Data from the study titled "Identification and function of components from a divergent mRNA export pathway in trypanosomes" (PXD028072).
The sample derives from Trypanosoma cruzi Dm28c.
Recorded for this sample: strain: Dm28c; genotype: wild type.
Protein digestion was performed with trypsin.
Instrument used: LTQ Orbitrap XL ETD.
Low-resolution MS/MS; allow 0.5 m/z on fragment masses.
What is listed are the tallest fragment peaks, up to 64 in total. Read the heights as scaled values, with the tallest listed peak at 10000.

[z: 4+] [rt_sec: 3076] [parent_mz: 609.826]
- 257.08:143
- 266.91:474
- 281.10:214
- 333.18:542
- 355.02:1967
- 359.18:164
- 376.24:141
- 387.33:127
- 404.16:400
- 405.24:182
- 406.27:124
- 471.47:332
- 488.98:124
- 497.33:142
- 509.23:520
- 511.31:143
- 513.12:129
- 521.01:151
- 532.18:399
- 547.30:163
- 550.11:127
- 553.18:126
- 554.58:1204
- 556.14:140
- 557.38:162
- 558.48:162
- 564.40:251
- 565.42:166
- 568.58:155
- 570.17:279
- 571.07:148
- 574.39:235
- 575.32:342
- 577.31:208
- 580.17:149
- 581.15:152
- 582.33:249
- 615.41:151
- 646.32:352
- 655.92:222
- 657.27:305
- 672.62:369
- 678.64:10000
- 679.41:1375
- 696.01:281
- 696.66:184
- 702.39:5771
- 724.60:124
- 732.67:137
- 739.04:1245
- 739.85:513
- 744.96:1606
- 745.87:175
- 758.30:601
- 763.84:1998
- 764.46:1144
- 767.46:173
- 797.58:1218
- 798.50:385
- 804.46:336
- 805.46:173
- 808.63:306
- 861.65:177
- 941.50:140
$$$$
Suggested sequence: FGQAPLTKPWGNVVHFSPPAASK
Posterior probability: 99%
Modified residues: none | Molecular formula: C115H170N30O29 | Calculated mass: 2435.2750 Da | Intensity explained: 56% | Bond coverage: 8 of 22 | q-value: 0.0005 | Measured neutral mass: 2435.275 Da | Order not shown by the fragments: P5-K8, P9-W10, G11-H15, S17-K23
Fragment matches:
* 333.18 = b3
* 404.16 = b4
* 655.92 = y13^2
* 657.27 = y7
* 678.64 = y19^3
* 702.39 = y20^3
* 744.96 = y21^3
* 763.84 = y22^3
* 797.58 = y15^2
* 804.46 = y8
* 805.46 = y8+i